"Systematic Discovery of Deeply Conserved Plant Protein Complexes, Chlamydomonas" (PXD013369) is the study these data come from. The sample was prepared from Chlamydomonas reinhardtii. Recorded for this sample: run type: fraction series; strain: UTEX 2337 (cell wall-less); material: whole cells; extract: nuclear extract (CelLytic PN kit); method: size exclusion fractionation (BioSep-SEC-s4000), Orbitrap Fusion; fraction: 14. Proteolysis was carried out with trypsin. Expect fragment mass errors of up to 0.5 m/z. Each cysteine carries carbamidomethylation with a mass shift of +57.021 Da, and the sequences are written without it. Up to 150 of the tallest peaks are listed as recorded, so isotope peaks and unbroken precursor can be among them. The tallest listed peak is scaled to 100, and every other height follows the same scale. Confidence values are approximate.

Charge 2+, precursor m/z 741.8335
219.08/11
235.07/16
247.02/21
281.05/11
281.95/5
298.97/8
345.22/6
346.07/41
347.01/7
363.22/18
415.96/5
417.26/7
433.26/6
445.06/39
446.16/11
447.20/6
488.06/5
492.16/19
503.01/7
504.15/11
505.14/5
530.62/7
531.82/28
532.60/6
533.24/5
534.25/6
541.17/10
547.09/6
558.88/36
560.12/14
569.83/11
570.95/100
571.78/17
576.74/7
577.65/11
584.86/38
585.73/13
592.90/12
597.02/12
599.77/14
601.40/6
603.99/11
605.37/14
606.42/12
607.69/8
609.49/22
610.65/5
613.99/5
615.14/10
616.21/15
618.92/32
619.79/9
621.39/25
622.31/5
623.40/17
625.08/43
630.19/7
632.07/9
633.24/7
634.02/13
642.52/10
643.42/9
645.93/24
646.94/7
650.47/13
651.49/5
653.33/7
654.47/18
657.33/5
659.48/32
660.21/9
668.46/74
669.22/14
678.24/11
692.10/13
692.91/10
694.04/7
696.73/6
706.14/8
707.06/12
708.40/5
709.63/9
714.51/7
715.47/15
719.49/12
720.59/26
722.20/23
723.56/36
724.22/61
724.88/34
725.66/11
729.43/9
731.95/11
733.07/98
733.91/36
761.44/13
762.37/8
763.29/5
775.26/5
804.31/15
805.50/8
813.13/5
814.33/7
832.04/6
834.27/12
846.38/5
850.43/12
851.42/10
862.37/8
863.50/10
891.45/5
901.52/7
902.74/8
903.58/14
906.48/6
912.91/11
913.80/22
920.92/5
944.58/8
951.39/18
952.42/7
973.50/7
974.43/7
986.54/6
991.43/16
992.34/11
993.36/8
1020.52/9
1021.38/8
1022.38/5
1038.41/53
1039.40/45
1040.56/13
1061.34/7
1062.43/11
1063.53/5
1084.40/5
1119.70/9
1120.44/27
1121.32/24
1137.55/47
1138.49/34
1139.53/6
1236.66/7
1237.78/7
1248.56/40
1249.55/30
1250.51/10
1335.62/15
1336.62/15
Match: DMVVSTQTEEKSE (prob. 0.99)
Molecular formula: C59H99N15O27S; Mass error: -2.1 ppm; Share of listed intensity explained: 39%; Cleavages seen: 11 of 12; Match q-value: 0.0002; Organism: Chlamydomonas reinhardtii; Residues the ladder does not order: D1-M2
Annotation: 733.07 = p-H2O 2+ | 668.46 = b12 2+ | 1038.41 = y9 | 1137.55 = y10 | 625.08 = b11 2+ | 346.07 = b3 | 1248.56 = b11 | 445.06 = b4 | 1138.49 = y10 isotope | 618.92 = y11 2+ | 1249.55 = b11 isotope | 1120.44 = b10 | 621.39 = y5 | 1121.32 = b10 isotope | 722.20 = y6 | 247.02 = b2 | 492.16 = y4 | 363.22 = y3 | 951.39 = y8 | 235.07 = y2 | 991.43 = b9 | 1335.62 = b12 | 1336.62 = b12 isotope | 761.44 = b7 | 850.43 = y7 | 992.34 = b9 isotope | 219.08 = a2 | 504.15 = a5 | 446.16 = b4 isotope | 615.14 = b6-H2O | 862.37 = b8 | 762.37 = b7 isotope | 973.50 = b9-H2O | 952.42 = y8 isotope | 1236.66 = y11 | 345.22 = y3-H2O | 622.31 = y5 isotope